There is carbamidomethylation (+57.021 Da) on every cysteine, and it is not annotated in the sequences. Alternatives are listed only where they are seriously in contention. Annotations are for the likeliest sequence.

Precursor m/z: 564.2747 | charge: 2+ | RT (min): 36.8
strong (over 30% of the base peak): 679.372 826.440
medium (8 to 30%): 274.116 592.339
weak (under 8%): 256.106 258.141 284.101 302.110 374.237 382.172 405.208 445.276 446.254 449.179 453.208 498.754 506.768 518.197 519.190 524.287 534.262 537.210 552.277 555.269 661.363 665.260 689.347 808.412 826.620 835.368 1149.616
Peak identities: 258.14: y2-NH3, 274.12: a2, 284.10: b2-H2O, 302.11: b2, 374.24: y3, 382.17: int. FSF, 405.21: y7-NH3++, 445.28: y4, 449.18: b3, 453.21: int. FSFA, 506.77: y8++, 518.20: b4-H2O, 555.27: precursor-H2O++, 592.34: y5, 661.36: y6-H2O, 665.26: b5-H2O, 679.37: y6, 826.44: y7, 835.37: b7-H2O
Ranking:
#1 DWFSFAVQK (confidence 99%)
Modifications: none | Calculated monoisotopic mass: 1126.5447 Da | Error: -8.8 ppm | Share of listed intensity explained: 92% | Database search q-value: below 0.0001 | Taxon: Periconia digitata | Order not shown by the fragments: V7-K9

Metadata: The sample material stems from Periconia digitata. Conditions of this sample: strain: Y3 (CNCM I-4278); material: mycelium. Proteolysis: trypsin. Analysis was carried out on timsTOF Pro.